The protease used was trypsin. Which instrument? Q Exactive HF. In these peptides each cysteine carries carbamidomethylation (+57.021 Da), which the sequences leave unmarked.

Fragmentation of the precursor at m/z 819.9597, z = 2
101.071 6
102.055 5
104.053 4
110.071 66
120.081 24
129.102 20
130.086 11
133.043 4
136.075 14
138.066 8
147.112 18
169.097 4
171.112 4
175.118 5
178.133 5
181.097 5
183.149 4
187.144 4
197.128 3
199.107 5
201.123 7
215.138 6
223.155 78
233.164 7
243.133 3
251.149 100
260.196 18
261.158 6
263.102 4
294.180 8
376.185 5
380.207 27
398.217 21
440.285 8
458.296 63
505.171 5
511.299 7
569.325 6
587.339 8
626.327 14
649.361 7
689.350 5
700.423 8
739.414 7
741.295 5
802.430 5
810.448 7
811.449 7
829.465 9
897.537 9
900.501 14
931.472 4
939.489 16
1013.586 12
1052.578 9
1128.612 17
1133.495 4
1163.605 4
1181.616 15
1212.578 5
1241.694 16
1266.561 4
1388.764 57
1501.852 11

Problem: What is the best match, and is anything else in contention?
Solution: HLFLDLAELEPTLK 99%

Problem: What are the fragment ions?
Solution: imm(E) (102.055), imm(H) (110.071), imm(F) (120.081), y1-H2O (129.102), y1-NH3 (130.086), y1 (147.112), int(PT-CO) (171.112), int(PT-H2O) (181.097), int(TL-CO) (187.144), int(TL-H2O) (197.128), int(PT) (199.107), int(TL) (215.138), a2 (223.155), int(LF-CO) (233.164), int(EL) (243.133), b2 (251.149), y2 (260.196), int(LF) (261.158), int(FLD) (376.185), b3-H2O (380.207), b3 (398.217), y4-H2O (440.285), y4 (458.296), b4 (511.299), y5-H2O (569.325), y5 (587.339), b5 (626.327), y6 (700.423), b6 (739.414), b7 (810.448), parent-NH3^2 (811.449), y7 (829.465), y8 (900.501), b8 (939.489), y9 (1013.586), b9 (1052.578), y10 (1128.612), b10-H2O (1163.605), b10 (1181.616), y11 (1241.694), y12 (1388.764), y13 (1501.852)

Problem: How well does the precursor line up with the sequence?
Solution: Calculated m/z: 819.9587; error: +1.2 ppm.

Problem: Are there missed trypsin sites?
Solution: None.

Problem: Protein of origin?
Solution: Methionine--tRNA ligase, cytoplasmic (LOC116307821, A0A6P8J327, Actinia tenebrosa), residues 496 to 509.

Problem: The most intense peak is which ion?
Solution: Identity of m/z 251.149: b2 - the first 2 residues (HL), charge 1+.